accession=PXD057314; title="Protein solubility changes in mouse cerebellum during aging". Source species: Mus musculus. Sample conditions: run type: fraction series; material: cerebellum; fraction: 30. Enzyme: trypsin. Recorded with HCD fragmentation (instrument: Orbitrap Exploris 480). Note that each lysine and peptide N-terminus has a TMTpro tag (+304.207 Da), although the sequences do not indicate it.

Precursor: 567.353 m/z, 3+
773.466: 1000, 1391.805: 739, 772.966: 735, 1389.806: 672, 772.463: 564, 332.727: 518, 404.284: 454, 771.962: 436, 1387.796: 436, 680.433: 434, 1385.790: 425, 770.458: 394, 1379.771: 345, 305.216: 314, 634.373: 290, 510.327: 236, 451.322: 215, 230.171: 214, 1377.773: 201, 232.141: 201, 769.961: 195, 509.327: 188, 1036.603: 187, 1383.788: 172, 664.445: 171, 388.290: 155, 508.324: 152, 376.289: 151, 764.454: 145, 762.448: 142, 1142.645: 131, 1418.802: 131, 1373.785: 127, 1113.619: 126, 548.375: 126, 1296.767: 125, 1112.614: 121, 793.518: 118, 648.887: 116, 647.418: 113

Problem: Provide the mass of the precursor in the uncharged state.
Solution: The m/z less the proton mass (1.00728), all multiplied by 3, is 1699.037 Da.

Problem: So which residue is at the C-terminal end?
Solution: K, lysine.

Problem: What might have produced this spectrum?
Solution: VYLLQDGRK (99%)

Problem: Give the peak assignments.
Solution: 305.216 is whole tag, 332.727 is y3^2+, 376.289 is a1, 404.284 is b1, 451.322 is y1, 647.418 is y3-NH3, 648.887 is y8^2+, 664.445 is y3, 680.433 is b3, 762.448 is y4-NH3, 793.518 is b4, 1036.603 is b6, 1296.767 is y8

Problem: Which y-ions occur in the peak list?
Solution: y1, y3 and y8.

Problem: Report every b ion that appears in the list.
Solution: b1, b3, b4 and b6.

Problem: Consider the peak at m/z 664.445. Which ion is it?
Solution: m/z 664.445 represents y3, namely the last 3 residues (GRK), charge 1+.